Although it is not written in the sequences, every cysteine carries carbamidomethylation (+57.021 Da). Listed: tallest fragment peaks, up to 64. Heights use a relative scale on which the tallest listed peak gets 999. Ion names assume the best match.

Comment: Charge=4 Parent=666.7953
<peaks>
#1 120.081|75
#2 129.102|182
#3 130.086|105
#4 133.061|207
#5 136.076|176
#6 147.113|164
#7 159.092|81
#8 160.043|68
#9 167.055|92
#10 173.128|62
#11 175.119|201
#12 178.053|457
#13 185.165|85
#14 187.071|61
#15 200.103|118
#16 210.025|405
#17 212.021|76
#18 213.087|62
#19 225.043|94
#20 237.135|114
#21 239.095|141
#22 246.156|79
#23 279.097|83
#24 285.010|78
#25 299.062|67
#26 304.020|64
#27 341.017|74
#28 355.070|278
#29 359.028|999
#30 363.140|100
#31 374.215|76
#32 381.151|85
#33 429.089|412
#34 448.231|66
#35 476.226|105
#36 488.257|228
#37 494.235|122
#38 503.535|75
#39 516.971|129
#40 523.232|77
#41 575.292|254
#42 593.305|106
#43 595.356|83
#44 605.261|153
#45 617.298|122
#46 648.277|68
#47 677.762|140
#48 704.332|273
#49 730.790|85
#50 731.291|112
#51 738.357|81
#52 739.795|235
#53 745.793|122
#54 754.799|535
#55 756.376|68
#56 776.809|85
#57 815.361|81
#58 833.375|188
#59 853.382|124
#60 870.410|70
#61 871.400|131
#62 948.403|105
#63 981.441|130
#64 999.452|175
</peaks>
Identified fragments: -
Call: unidentified
Measured neutral mass: 2663.152 Da

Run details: Sample: Homo sapiens. For digestion, trypsin was used. Fragmentation was carried out by HCD, with Q Exactive HF as the instrument.